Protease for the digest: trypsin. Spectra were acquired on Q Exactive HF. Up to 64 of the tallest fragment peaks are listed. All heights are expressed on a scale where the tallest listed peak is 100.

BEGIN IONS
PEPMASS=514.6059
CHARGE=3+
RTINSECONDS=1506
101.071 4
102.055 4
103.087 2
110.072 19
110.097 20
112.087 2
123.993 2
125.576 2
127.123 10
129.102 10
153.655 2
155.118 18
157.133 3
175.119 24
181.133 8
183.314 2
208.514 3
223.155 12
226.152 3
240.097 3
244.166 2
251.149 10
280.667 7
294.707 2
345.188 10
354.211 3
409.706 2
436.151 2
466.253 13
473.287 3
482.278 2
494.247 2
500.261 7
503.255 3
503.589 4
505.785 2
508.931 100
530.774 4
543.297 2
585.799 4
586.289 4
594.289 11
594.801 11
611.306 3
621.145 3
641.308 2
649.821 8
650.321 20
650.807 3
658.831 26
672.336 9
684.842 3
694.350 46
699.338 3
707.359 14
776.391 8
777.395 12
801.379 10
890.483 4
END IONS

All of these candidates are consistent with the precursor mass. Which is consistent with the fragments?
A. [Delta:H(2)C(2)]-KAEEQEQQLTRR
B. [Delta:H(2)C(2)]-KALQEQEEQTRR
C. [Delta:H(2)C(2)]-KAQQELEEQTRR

Answer: C ([Delta:H(2)C(2)]-KAQQELEEQTRR).

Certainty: good, 85%
Ions assigned: {"101.071": "imm. Q", "102.055": "imm. E", "112.087": "imm. R-NH3", "127.123": "a1+", "155.118": "b1+", "175.119": "y1+", "226.152": "b2+", "280.667": "y4++", "345.188": "y5++", "354.211": "b3+", "409.706": "y6++", "466.253": "y7++", "482.278": "b4+", "508.931": "parent-NH3+++", "530.774": "y8++", "543.297": "y4-NH3+", "585.799": "y9-H2O++", "586.289": "y9-NH3++", "594.289": "b5-NH3+", "594.801": "y9++", "611.306": "b5+", "649.821": "y10-H2O++", "650.321": "y10-NH3++", "658.831": "y10++", "672.336": "y5-NH3+", "694.350": "y11++", "801.379": "y6-NH3+"}